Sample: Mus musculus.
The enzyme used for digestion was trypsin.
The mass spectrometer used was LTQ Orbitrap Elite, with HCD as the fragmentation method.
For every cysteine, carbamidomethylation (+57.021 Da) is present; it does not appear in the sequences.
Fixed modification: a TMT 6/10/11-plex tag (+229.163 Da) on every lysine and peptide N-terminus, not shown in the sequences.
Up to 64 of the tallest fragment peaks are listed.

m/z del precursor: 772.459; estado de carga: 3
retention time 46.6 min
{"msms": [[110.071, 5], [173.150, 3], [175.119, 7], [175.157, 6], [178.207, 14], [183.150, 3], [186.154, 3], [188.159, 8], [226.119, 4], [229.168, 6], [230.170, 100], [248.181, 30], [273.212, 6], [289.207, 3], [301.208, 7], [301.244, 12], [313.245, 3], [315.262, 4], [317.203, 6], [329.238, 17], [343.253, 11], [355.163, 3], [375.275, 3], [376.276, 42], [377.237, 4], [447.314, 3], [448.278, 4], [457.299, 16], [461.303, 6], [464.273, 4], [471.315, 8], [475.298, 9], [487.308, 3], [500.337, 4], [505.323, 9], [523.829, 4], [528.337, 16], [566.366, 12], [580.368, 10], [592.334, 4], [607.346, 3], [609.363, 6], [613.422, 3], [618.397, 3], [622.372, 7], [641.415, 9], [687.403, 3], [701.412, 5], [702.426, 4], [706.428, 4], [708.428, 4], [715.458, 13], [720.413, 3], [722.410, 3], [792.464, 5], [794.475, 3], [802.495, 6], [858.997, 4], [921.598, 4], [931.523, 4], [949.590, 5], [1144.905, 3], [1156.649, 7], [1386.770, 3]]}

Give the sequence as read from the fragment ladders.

In neutral form, the 3+ precursor at m/z 772.459 has a mass of 2314.355 Da.

Starting from water plus a proton (19.018), the y series reads from the C-terminus:
y1 376.276: +357.258 = K(+229.16)
y2 505.323: +129.047 = E
y3 618.397: +113.074 = L/I
y4 715.458: +97.061 = P
y5 802.495: +87.037 = S
y6 931.523: +129.028 = E
y8 1156.649: +225.126 = a gap consistent with P + Q
Intact peptide (MH+) less the final y ion: 1158.71 = a gap, not read here

b series, N-terminal end first, starting from the mass of a proton (1.007):
b1 317.203: +316.196 = S with the terminal +229.16
b2 464.273: +147.070 = F
b(n) 592.334: +128.061 = a gap consistent with Q, or A + G
b(n) 949.590: +357.256 = K(+229.16)

Given the precursor mass, the b ion at 949.590 and the y ion at 1156.649 break bonds that are 210.13 apart: a gap consistent with L/I + P

Partial sequence: SF{128.061}K{210.13}{225.126}ESPLEK. L = Leu or Ile.

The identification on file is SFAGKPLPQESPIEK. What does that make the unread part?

128.061 Da is AG, whose residues add up to 128.059.
210.13 Da is PL, whose residues add up to 210.137.
225.126 Da is PQ, whose residues add up to 225.111.
The whole peptide comes to 2314.351 Da, against 2314.355 measured.

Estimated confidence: 99%
Assignments:
cleaved tag	230.17
a1	289.21
b1	317.20
internal PQE	355.16
y1	376.28
b2	464.27
b5^2+	475.30
y2-H2O	487.31
y2	505.32
b6^2+	523.83
b7^2+	580.37
b4	592.33
y3	618.40
y4	715.46
y5	802.50
a5	921.60
y6	931.52
b5	949.59
y8	1156.65